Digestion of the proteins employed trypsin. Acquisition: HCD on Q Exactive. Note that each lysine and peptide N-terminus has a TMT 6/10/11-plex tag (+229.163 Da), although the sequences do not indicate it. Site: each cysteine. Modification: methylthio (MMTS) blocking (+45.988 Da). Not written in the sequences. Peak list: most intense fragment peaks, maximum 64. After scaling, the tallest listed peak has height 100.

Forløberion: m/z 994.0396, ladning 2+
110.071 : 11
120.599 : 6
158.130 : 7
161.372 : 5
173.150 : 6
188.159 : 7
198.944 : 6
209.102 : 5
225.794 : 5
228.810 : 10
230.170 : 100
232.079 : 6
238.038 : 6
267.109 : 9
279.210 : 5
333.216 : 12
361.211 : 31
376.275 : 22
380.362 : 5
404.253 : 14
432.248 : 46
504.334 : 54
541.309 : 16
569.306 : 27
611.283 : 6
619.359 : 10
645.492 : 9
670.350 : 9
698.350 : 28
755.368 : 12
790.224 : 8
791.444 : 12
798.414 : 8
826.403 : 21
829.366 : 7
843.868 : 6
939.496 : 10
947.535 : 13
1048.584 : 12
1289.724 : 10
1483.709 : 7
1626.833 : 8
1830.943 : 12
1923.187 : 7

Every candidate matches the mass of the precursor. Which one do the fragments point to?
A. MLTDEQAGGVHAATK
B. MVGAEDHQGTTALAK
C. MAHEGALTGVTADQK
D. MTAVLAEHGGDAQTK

Best fit: C

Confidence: 99%
Ions assigned:
y1: 376.275
y2: 504.334
y3: 619.359
y5: 791.444
y7: 947.535
y8: 1048.584
y11: 1289.724
b1: 361.211
b2: 432.248
b3: 569.306
b4: 698.350
b5: 755.368
b6: 826.403
b7: 939.496
a1: 333.216
a2: 404.253
a3: 541.309
a4: 670.350
a6: 798.414
AH internal: 209.102
HE internal: 267.109
imm. H: 110.071
tag ion: 230.170